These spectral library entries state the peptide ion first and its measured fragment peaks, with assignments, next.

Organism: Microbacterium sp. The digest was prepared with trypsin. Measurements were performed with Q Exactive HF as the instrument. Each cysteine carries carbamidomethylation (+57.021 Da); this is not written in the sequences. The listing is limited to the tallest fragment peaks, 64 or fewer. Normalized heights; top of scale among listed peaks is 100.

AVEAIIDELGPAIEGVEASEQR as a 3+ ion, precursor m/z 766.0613
m=169.097;h=17 <internal PA>
m=171.113;h=49 <b2>
m=173.092;h=5 <internal EA-CO>
m=175.119;h=16 <y1>
m=185.129;h=5 <internal AI>
m=187.071;h=4 <internal EG>
m=201.087;h=13 <internal EA>
m=201.123;h=4 <internal VE-CO>
m=215.139;h=5 <internal EL-CO>
m=226.119;h=18 <internal GPA>
m=229.119;h=14 <internal VE>
m=240.134;h=5
m=243.133;h=8 <internal EL>
m=245.077;h=8 <internal DE>
m=268.165;h=4 <internal LGP>
m=282.181;h=7 <internal PAI>
m=286.146;h=8
m=296.161;h=4 <internal EAI-H2O>
m=300.156;h=44 <b3>
m=303.178;h=31 <y2>
m=311.208;h=13
m=314.171;h=10 <internal EAI>
m=328.151;h=6
m=339.203;h=9 <internal LGPA>
m=358.161;h=13 <internal IDE>
m=371.193;h=65 <b4>
m=385.206;h=11
m=411.226;h=8 <internal PAIE>
m=413.240;h=6 <internal VEAI>
m=415.183;h=8 <internal DELG>
m=429.197;h=5
m=432.220;h=13 <y3>
m=439.256;h=6
m=450.237;h=5
m=456.282;h=11 <a5>
m=468.250;h=9 <internal PAIEG>
m=471.246;h=4 <internal IIDE>
m=484.278;h=35 <b5>
m=519.253;h=37 <y4>
m=525.266;h=4
m=528.268;h=4
m=542.284;h=6
m=583.272;h=5
m=590.290;h=55 <y5>
m=597.361;h=12 <b6>
m=671.328;h=4
m=696.354;h=9
m=701.319;h=8 <y6-H2O>
m=702.313;h=5
m=712.395;h=5 <b7>
m=719.333;h=73 <y6>
m=728.348;h=8
m=818.401;h=18 <y7>
m=823.418;h=4 <b8-H2O>
m=841.432;h=18 <b8>
m=875.423;h=100 <y8>
m=954.513;h=8 <b9>
m=986.452;h=11 <y9-H2O>
m=1004.465;h=80 <y9>
m=1011.536;h=11 <b10>
m=1117.552;h=22 <y10>
m=1188.591;h=8 <y11>
m=1285.638;h=16 <y12>
m=1342.662;h=19 <y13>
How sure: 99%

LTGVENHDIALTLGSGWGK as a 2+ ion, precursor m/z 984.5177
m=147.113;h=24 <y1>
m=159.092;h=90 <imm(W)>
m=175.119;h=17
m=186.124;h=15 <y2-H2O>
m=204.135;h=100 <y2>
m=254.149;h=27 <b3-H2O>
m=343.232;h=16
m=390.212;h=54 <y3>
m=447.234;h=17 <y4>
m=534.263;h=22 <y5>
m=591.288;h=73 <y6>
m=704.374;h=16 <y7>
m=723.390;h=16
m=805.421;h=56 <y8>
m=866.399;h=42 <b8>
m=918.506;h=18 <y9>
m=979.485;h=19 <b9>
m=989.539;h=17 <y10>
m=990.546;h=23
m=1050.509;h=22 <b10>
m=1103.626;h=22
m=1163.595;h=23 <b11>
m=1217.646;h=23 <y12>
m=1218.641;h=55
m=1247.638;h=17 <b12-NH3>
m=1355.708;h=22
m=1469.776;h=18
m=1598.780;h=22
How sure: 99%

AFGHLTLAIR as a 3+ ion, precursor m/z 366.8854
m=86.097;h=42 <imm(L/I)>
m=110.072;h=43 <imm(H)>
m=120.081;h=100 <imm(F)>
m=167.093;h=11 <internal GH-CO>
m=175.119;h=34 <y1>
m=191.118;h=44 <a2>
m=195.087;h=50 <internal GH>
m=223.155;h=7 <internal HL-CO>
m=251.149;h=10 <internal HL>
m=308.173;h=7 <internal GHL>
m=327.870;h=6
m=342.157;h=25 <internal FGH>
m=359.239;h=12 <y3>
m=472.324;h=7 <y4>
m=573.370;h=48 <y5>
m=686.452;h=38 <y6>
How sure: 99%